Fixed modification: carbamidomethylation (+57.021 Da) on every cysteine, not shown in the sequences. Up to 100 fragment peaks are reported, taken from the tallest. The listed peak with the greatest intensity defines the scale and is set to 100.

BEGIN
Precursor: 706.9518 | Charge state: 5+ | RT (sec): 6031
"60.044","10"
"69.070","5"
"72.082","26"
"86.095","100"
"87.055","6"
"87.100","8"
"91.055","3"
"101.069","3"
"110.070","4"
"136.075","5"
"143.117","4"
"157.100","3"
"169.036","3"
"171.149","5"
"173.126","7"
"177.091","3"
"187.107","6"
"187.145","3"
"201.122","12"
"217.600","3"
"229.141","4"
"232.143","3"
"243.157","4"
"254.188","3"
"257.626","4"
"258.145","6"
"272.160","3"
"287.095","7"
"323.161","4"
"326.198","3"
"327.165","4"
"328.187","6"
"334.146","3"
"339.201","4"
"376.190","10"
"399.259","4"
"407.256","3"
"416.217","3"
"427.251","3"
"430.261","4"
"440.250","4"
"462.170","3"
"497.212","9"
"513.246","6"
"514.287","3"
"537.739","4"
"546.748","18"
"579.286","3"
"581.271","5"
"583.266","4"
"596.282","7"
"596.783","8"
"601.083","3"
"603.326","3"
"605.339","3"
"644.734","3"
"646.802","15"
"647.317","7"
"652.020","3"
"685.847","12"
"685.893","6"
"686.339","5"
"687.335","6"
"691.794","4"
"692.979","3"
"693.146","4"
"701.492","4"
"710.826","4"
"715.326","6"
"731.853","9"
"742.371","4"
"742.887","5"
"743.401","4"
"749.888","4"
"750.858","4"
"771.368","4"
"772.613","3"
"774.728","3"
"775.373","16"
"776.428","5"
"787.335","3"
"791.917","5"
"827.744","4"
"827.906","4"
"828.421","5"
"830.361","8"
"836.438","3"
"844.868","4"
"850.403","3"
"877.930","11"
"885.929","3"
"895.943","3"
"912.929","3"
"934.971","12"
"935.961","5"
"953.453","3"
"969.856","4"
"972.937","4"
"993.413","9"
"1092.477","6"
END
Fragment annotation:
60.044: S immonium
72.082: V immonium
86.095: L/I immonium
87.055: N immonium
87.100: L/I immonium+i
110.070: H immonium
136.075: Y immonium
173.126: internal IS-CO
187.107: a2
201.122: internal IS
232.143: y2
258.145: internal ISG
272.160: internal GLT
287.095: internal GDN
328.187: b3
376.190: y4
399.259: a4
427.251: b4
497.212: y9^2
513.246: y5
514.287: b5
537.739: y10-H2O^2
546.748: y10^2
596.282: y11^2
596.783: y11^2+i
646.802: y12^2
685.847: b13^2
715.326: y7
731.853: y14^2
742.371: b14^2
775.373: y15^2
791.917: b15^2
830.361: y8
877.930: b17^2
934.971: b18^2
993.413: y9
1092.477: y10
Peptide: VDIVSPHADHAIDLVGDNISGLTVVYDAMHGSGR
Confidence: 0.99
Chemical formula: C152H240N44O51S | Error: -1.0 ppm | Organism: Haloferax mediterranei | Order not fixed by the main ion series: V1-I3, P6-D13, G16-D17, G21-L22, A28-M29, G31-S32, G33-R34

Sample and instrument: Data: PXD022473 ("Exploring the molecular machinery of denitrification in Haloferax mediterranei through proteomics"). The biological material was derived from Haloferax mediterranei ATCC 33500. Experimental condition: strain: R-4 (ATCC 33500); material: membrane fraction (detergent micelles); genotype: wild type; treatment: anaerobic with 50 mM nitrate (denitrifying); time: 6 days anaerobic incubation; medium: 20% salt water with 0.5% yeast extract; extract: Triton X-100 solubilised membrane proteins; method: reversed-phase peptide LC, positive ESI QTOF, Auto MS/MS. Proteolytic enzyme: trypsin. How were the ions fragmented? By CID.